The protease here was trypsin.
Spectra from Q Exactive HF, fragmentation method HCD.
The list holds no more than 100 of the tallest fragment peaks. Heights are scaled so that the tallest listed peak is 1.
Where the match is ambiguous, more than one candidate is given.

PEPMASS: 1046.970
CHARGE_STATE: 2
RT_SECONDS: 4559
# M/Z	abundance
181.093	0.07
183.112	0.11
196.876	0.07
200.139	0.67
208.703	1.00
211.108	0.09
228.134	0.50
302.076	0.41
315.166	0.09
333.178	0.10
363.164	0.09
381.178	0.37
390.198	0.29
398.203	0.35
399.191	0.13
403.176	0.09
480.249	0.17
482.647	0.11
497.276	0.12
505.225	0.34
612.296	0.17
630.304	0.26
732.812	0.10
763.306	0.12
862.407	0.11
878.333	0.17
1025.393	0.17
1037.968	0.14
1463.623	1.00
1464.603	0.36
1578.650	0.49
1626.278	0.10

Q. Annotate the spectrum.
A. y3 +GEK 333.178, y4 +G 390.198, y5 +N[Deamidated] 505.225, y7 +EE 763.306, y8 +D 878.333, y9 +F 1025.393, y13 1463.623, y14 +D 1578.650, b2 +QV 228.134, b3 +S 315.166, b6 +TVD 630.304, b2-NH3 211.108, b4-H2O 398.203, b4-NH3 399.191, b5-H2O 497.276, b6-H2O 612.296, a2 200.139, parent-H2O²⁺ 1037.968

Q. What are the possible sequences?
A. QVSTVDPNNLFDEEN[Deamidated]GGEK
Estimated confidence: high, 99%
Alternative assignments: -

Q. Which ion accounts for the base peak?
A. The peak at m/z 1463.623 is assigned to y13, which represents the last 13 residues (PNNLFDEENGGEK), charge 1+.